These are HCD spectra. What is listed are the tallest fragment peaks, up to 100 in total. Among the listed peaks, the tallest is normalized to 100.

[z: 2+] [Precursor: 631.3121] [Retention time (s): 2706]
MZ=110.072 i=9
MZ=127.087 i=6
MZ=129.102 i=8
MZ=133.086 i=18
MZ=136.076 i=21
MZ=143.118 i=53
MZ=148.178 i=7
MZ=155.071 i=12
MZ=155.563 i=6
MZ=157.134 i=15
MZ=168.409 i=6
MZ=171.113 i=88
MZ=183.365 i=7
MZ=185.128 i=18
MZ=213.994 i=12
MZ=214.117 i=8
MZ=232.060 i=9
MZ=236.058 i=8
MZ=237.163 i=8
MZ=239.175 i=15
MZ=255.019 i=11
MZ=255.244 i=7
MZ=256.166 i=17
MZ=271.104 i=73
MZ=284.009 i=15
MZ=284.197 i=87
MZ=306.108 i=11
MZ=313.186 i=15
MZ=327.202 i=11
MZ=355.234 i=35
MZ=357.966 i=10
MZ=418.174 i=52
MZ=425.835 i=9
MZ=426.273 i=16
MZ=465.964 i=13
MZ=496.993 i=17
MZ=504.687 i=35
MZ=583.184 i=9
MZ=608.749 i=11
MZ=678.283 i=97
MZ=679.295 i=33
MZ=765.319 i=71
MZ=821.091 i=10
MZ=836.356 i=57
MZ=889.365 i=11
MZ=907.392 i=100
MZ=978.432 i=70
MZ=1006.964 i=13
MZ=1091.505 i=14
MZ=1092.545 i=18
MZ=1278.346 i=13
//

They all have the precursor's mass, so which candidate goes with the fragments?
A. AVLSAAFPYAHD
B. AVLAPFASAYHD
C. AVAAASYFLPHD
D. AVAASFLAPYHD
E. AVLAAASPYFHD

E, namely AVLAAASPYFHD.

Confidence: very strong
Ion assignments: 907.392 -> y8, 678.283 -> y5, 171.113 -> b2, 284.197 -> b3, 271.104 -> y2, 765.319 -> y6, 978.432 -> y9, 836.356 -> y7, 143.118 -> a2, 418.174 -> y3, 355.234 -> b4, 136.076 -> Y immonium, 185.128 -> int. LA, 256.166 -> int. LAA, 426.273 -> b5, 157.134 -> int. LA-CO, 1091.505 -> y10, 327.202 -> int. LAAA, 110.072 -> H immonium, 214.117 -> int. AAA